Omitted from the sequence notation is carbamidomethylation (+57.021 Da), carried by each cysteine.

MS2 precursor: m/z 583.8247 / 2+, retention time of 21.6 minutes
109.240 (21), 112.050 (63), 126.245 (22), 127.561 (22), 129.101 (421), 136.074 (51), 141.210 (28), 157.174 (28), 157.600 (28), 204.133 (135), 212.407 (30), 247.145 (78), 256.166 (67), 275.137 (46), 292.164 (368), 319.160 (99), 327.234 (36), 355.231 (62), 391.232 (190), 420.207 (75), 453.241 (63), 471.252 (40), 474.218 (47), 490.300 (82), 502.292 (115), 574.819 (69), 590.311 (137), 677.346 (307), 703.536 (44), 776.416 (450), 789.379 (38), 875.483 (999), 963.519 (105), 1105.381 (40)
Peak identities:
mz,ion
204.13,y2+ +GK
319.16,y3+ +N[Deamidated]
420.21,y4+ +T
590.31,y6+ +GL
677.35,y7+ +S
776.42,y8+ +V
875.48,y9+ +V
502.29,y10++ +K
292.16,b2+ +YK
391.23,b3+ +V
490.30,b4+ +V
963.52,b9+
129.10,y1-H2O+
275.14,b2-NH3+
574.82,prec-H2O++
136.07,immonium Y
Rank 1: YKVVSGLTN[Deamidated]GK [0.99]
PTMs: deamidation on N9; Elemental formula: C52H87N13O17; Theoretical neutral mass: 1165.6343 Da; Mass error: +0.5 ppm; Matched intensity: 83%; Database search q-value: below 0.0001; Protein match: Heme-binding protein A (hbpA, A0A0D8FTQ9); Location: 271-281; Protein's organism: Ferrimicrobium acidiphilum; Order taken from the database: G6-L7, G10-K11

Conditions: The sample comes from Ferrimicrobium acidiphilum DSM 19497. The digesting enzyme was trypsin. These are HCD spectra acquired on Orbitrap Fusion.